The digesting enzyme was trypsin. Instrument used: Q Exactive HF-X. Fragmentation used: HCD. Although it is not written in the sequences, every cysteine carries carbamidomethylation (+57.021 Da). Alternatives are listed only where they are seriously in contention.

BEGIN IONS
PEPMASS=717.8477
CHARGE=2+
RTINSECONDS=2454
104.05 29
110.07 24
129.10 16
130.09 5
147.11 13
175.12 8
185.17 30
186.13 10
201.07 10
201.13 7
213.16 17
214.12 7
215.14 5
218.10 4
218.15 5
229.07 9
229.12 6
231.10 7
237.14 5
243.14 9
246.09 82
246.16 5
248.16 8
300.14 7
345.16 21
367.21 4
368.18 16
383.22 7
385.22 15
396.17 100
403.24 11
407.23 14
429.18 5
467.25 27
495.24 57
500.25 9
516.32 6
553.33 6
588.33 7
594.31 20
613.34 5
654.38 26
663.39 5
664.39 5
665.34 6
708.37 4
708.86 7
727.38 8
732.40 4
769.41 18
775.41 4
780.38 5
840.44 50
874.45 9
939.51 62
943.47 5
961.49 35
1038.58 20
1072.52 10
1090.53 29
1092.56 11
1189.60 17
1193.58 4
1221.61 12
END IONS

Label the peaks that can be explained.
246.09 is b2+, 961.49 is y8+, 1090.53 is y9+, 104.05 is immonium M, 110.07 is immonium H, 345.16 is b3+, 1189.60 is y10+, 129.10 is y1-H2O+, 385.22 is y3+, 147.11 is y1+, 1072.52 is y9-H2O+, 874.45 is y7+, 500.25 is y4+, 229.07 is b2-NH3+, 727.38 is y6+, 248.16 is y2+, 943.47 is y8-H2O+, 130.09 is y1-NH3+, 613.34 is y5+, 218.10 is a2+, 367.21 is y3-H2O+

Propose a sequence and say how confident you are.
MNVESFNLDHTK 99%

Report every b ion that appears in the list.
b2 and b3.

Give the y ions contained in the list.
y1, y2, y3, y4, y5, y6, y7, y8, y9 and y10.

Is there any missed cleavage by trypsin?
It has none.

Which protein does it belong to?
S-ribosylhomocysteine lyase (luxS, A0A4R9CN11, Carnobacterium divergens), residues 4 to 15 (other genes whose proteins hold it: 1).